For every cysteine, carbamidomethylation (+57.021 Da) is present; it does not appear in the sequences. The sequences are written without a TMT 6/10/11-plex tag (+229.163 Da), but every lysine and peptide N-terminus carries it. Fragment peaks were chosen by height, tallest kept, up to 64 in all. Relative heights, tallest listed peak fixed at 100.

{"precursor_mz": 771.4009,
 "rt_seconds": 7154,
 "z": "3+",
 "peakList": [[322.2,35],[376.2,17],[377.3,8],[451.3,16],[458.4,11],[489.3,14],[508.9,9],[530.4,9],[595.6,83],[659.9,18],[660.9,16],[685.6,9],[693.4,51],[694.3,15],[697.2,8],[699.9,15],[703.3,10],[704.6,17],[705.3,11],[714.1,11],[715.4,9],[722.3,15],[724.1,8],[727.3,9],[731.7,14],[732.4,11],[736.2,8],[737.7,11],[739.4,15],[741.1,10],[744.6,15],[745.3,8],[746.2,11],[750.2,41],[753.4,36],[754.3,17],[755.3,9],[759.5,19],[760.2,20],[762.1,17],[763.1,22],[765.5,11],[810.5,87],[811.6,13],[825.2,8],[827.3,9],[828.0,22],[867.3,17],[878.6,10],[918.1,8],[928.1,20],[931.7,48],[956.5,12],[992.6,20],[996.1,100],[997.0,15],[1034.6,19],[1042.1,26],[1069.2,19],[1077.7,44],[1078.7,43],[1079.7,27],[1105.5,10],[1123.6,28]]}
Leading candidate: VEVCKDESVDLEEFR 0.99
PTMs: only the fixed ones
Share of listed intensity explained: 45%
Cleavages seen: 10 of 14
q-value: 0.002
Taxon: Homo sapiens
Measured neutral mass: 2311.181 Da
Order taken from the database: C4-D6, S8-V9, F14-R15
What each peak is: 322.2 = y2, 451.3 = y3, 693.4 = y5, 1123.6 = y9, 878.6 = y12(2+), 928.1 = y13(2+), 992.6 = y14(2+), 458.4 = b2, 595.6 = b6(2+), 659.9 = b7(2+), 753.4 = b9(2+), 810.5 = b10(2+), 867.3 = b11(2+), 931.7 = b12(2+), 996.1 = b13(2+), 694.3 = y5 M+1

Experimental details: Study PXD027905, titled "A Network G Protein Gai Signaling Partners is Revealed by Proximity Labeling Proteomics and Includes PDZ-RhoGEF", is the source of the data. The material is from Homo sapiens. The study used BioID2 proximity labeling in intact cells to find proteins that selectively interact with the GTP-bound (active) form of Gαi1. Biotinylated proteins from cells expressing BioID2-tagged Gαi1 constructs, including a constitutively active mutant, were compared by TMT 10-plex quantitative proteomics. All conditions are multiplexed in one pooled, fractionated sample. The proteins were cleaved with trypsin. MS instrument: Orbitrap Fusion | fragmentation: CID. Expect fragment mass errors of up to 0.5 m/z.